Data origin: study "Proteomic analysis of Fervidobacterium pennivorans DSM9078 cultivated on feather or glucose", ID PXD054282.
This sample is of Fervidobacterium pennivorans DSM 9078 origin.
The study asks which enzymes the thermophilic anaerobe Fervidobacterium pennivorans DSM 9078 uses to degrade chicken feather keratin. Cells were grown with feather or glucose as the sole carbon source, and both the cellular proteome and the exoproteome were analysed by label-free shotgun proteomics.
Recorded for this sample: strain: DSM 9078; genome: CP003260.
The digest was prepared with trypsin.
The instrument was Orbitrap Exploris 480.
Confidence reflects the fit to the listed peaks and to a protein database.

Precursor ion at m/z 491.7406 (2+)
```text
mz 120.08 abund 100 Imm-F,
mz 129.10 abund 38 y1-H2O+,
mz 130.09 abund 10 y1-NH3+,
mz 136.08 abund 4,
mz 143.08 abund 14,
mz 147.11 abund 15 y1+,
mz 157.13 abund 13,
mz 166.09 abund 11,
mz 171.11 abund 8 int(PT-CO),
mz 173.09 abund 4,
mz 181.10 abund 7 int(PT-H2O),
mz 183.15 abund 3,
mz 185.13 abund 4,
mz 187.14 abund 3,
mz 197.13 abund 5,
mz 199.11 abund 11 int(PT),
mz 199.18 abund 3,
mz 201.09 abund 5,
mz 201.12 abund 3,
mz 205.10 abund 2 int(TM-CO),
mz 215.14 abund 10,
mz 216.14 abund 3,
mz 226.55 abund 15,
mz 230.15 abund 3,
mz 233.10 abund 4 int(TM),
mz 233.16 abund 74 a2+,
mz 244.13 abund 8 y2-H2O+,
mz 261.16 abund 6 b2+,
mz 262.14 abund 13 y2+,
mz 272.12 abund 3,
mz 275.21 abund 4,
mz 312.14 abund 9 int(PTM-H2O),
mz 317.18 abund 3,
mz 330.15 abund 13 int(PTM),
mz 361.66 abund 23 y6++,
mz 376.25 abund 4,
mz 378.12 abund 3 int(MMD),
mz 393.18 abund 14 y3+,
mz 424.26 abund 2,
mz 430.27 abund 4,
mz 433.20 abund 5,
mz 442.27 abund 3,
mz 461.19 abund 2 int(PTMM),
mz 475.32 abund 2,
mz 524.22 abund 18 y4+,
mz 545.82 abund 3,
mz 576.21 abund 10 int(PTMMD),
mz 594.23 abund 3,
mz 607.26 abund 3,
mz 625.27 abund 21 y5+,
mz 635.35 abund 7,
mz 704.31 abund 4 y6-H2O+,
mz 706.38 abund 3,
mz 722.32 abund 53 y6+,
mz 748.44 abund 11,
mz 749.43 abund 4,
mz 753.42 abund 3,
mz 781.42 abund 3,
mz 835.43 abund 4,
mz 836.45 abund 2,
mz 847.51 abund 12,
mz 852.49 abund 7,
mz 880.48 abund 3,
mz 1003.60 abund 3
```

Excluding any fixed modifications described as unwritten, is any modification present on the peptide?
No modifications to list.

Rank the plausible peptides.
FIPTMMDK 99%